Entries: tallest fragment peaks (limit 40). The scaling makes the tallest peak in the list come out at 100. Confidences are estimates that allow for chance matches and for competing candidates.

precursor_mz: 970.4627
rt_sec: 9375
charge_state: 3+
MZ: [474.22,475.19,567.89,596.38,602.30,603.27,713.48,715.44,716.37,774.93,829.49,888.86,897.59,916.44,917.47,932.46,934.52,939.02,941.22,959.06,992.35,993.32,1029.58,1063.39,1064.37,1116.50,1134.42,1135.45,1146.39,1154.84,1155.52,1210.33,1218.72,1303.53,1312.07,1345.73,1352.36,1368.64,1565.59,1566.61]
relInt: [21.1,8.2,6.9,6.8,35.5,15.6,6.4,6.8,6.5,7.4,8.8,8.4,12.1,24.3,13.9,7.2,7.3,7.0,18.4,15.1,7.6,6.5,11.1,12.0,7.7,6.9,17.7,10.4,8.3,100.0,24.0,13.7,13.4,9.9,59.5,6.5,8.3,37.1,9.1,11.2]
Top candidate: [TMT6plex]-ETC[Carbamidomethyl]ADGEAAGC[Carbamidomethyl]TINNSLSNIQWLR
Posterior probability: 90%
Intensity explained: 68%
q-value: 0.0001
Protein: Forkhead box protein M1 (FOXM1, Q08050)
Protein's organism: Homo sapiens
Residues whose order the peaks leave open: E1-E7, C11-I13, L23-R24
Fragment matches: {"1154.84": "b20(2+)", "1312.07": "b22(2+)", "602.30": "y4", "916.44": "y7", "474.22": "y3", "941.22": "b16(2+)", "1134.42": "b9", "603.27": "y4 M+1", "917.47": "y7 M+1", "1218.72": "b21(2+)", "897.59": "b15(2+)", "1063.39": "b8", "1029.58": "y8", "1135.45": "b9 M+1", "1565.59": "b13", "829.49": "y6", "475.19": "y3 M+1", "1064.37": "b8 M+1", "992.35": "b7", "567.89": "b9(2+)", "715.44": "y5", "596.38": "b10(2+)"}

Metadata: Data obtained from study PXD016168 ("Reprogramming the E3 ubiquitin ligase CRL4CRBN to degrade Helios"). Species sampled: Homo sapiens. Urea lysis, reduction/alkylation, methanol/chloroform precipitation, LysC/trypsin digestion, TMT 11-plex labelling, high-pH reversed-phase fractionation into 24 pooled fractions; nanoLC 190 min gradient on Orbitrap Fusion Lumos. Cleavage enzyme: trypsin. Instrument used: Orbitrap Fusion Lumos. Fragmentation used: CID. Expect fragment mass errors of up to 0.5 m/z.